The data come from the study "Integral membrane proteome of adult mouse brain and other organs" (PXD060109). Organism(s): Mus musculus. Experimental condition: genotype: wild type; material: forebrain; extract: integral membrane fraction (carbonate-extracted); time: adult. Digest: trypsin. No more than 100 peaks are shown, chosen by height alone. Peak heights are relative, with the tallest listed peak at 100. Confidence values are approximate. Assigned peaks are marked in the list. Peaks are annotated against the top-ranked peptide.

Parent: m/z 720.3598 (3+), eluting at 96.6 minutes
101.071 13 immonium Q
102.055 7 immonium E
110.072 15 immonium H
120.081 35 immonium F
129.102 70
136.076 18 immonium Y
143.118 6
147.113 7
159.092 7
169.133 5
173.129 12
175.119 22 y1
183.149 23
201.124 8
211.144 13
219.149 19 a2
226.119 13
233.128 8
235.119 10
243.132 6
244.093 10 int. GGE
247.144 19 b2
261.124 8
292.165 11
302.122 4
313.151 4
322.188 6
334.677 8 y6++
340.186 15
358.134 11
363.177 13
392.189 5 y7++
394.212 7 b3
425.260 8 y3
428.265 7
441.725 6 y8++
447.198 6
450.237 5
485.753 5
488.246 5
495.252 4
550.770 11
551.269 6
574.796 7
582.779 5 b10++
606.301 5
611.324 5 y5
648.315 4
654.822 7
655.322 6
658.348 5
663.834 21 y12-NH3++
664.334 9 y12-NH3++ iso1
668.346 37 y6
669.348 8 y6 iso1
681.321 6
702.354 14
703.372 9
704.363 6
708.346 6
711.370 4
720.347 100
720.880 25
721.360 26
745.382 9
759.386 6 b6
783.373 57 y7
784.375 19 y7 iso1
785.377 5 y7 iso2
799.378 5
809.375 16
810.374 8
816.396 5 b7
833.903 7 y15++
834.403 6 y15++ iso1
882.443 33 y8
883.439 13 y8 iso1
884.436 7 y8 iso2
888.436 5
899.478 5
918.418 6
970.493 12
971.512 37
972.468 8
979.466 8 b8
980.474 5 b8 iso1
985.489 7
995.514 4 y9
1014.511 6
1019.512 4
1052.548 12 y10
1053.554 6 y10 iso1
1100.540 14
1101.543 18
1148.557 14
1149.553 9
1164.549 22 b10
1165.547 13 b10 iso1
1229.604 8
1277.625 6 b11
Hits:
1) VFFVHEGYQGLVDGGEHIR (confidence 0.99)
Mods: none
Calculated mass: 2158.0596 Da
Share of listed intensity explained: 41%
Cleavages seen: 14 of 18
Protein match: ATP-dependent 6-phosphofructokinase, muscle type (Pfkm, P47857)
Residues whose order the peaks leave open: V1-F2, H5-E6, G15-E16, H17-I18